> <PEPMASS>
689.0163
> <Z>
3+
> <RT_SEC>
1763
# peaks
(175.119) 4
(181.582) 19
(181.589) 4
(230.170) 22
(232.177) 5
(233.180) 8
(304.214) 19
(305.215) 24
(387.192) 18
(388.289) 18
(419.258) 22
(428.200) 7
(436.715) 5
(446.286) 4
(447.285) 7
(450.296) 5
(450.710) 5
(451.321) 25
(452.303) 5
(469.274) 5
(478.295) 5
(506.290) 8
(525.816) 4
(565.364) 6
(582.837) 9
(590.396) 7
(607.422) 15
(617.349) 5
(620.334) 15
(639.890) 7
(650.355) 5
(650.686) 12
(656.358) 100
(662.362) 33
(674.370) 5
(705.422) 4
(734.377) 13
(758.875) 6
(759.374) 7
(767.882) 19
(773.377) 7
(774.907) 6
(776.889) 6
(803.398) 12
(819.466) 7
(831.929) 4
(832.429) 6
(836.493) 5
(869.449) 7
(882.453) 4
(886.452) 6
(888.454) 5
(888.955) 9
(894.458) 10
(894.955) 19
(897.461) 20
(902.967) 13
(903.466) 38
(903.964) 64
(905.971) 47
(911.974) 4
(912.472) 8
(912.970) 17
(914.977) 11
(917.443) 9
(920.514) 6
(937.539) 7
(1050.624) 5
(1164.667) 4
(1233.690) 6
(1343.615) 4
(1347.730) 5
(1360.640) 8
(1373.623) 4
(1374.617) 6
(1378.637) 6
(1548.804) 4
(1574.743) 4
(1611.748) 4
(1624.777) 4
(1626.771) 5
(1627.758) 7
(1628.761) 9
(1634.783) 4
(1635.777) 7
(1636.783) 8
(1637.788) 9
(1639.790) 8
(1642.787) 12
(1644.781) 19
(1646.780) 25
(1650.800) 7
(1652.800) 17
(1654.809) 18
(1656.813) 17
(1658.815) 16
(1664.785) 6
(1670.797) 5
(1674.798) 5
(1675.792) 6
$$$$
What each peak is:
451.321	y1 +K[TMTpro]
607.422	y2 +R
304.214	y2(2+)
836.493	y4 +ND
937.539	y5 +T
469.274	y5(2+)
1050.624	y6 +L
525.816	y6(2+)
1164.667	y7 +N
582.837	y7(2+)
1646.780	y11
419.258	b1 +[TMTpro]-N
506.290	b2 +S
620.334	b3 +N
734.377	b4 +N
590.396	y2-NH3
705.422	y3-NH3
819.466	y4-NH3
920.514	y5-NH3
1233.690	y8-H3PO4
617.349	y8-H3PO4(2+)
1347.730	y9-H3PO4
674.370	y9-H3PO4(2+)
1548.804	y11-H3PO4
1628.761	y11-H2O
774.907	y11-H3PO4(2+)
803.398	b5-H3PO4
917.443	b6-H3PO4
1360.640	b10-H3PO4
758.875	b11-H3PO4(2+)
478.295	a2
656.358	p-H3PO4(3+)
305.215	cleaved tag
759.374	b11-H3PO4(2+) M+1
Possible sequences:
  [TMTpro]-NSNNS[Phospho]NLTNDRK[TMTpro] (firm, 99%)
Molecular formula: C68[13C]14H140N23[15N]4O32P
Calculated mass: 2064.0246 Da
Precursor error: +1.2 ppm
Bonds covered: 10 of 11
Measured neutral mass: 2064.027 Da

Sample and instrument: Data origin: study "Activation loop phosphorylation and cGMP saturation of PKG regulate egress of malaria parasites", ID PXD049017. Taxonomy: Plasmodium falciparum 3D7. Recorded for this sample: strain: 3D7; material: schizonts; treatment: compound 2 for 2 h then washout for 15 min; extract: phosphopeptides (SMOAC TiO2 and Fe-NTA), high pH reversed-phase fraction; tmt mix: PKG-GFP control, pkg T695A and pkg T695E lines (rapamycin treated), 3 biological x 2 technical replicates; fraction: 4. Enzymatic digestion was performed using trypsin. Instrument: Orbitrap Eclipse; fragmentation: HCD.